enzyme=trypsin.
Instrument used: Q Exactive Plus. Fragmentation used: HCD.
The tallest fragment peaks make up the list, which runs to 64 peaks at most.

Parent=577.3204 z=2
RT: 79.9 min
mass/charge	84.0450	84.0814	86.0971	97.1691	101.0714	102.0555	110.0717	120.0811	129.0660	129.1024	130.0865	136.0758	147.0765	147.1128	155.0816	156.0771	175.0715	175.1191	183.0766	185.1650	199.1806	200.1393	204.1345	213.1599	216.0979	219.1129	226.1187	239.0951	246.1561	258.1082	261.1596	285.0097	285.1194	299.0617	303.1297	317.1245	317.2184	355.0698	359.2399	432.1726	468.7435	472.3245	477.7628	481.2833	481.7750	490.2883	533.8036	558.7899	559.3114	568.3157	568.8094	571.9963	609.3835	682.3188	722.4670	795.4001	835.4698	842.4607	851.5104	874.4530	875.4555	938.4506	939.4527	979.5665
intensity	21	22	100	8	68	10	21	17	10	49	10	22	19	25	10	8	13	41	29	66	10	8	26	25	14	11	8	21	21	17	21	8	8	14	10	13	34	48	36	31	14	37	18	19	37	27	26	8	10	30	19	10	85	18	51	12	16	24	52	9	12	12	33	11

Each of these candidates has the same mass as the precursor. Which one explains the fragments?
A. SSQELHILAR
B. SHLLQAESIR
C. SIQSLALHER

A = SSQELHILAR.

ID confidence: 0.99
Assignments: 86.0971 imm L/I | 609.3835 y5 | 101.0714 imm Q | 851.5104 y7 | 722.4670 y6 | 175.1191 y1 | 481.7750 y8-NH3++ | 472.3245 y4 | 359.2399 y3 | 432.1726 b4 | 568.3157 precursor-H2O++ | 490.2883 y8++ | 533.8036 y9++ | 84.0450 imm E-H2O | 246.1561 y2 | 110.0717 imm H | 481.2833 y8-H2O++ | 568.8094 precursor-NH3++ | 147.0765 a2 | 682.3188 b6 | 258.1082 internal QE | 216.0979 internal SQ | 175.0715 b2 | 795.4001 b7 | 979.5665 y8 | 102.0555 imm E | 303.1297 b3 | 285.1194 b3-H2O